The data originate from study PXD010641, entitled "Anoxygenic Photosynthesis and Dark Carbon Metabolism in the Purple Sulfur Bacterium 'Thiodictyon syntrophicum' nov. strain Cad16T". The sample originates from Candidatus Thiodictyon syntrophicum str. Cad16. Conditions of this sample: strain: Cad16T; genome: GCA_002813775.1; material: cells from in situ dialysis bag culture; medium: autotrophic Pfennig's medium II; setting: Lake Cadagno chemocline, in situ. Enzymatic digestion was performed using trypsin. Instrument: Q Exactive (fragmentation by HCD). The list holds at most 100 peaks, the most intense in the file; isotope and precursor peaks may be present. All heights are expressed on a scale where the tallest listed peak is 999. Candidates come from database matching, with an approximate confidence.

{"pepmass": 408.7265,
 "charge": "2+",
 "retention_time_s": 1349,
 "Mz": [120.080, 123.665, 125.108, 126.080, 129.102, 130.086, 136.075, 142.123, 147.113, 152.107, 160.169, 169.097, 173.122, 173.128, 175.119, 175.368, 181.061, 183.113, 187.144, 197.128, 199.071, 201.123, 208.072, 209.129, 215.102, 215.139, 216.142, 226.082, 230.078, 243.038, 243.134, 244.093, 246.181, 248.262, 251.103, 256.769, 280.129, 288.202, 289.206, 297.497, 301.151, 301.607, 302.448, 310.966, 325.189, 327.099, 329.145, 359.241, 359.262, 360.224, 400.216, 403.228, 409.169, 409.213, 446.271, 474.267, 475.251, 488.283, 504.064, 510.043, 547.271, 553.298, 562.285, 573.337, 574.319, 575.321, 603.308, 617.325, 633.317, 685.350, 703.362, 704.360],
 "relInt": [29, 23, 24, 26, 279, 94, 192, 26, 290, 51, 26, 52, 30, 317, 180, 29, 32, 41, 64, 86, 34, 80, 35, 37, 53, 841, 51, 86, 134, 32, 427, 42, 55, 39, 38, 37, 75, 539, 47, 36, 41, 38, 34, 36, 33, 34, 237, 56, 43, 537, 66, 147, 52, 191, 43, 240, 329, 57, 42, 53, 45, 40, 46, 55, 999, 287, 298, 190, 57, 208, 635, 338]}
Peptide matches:
  LEVDGGVK - 99%
Mods: none
Calculated mass: 815.4389 Da
Share of listed intensity explained: 58%
Cleavages seen: 6 of 7
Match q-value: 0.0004
Protein: Ribulose-phosphate 3-epimerase (rpe, A0A2K8UCW4)
Protein's organism: Candidatus Thiodictyon
Observed mass: 815.438 Da
Peaks accounted for:
- y1-H2O, 129.102
- y1-NH3, 130.086
- y1, 147.113
- int(VD), 215.102
- a2, 215.139
- a2 13C, 216.142
- int(DGG), 230.078
- b2, 243.134
- y2, 246.181
- int(VDGG), 329.145
- y4, 360.224
- p-NH3++, 400.216
- y5, 475.251
- y6, 574.319
- y6 13C, 575.321
- y7-H2O, 685.350
- y7, 703.362
- y7 13C, 704.360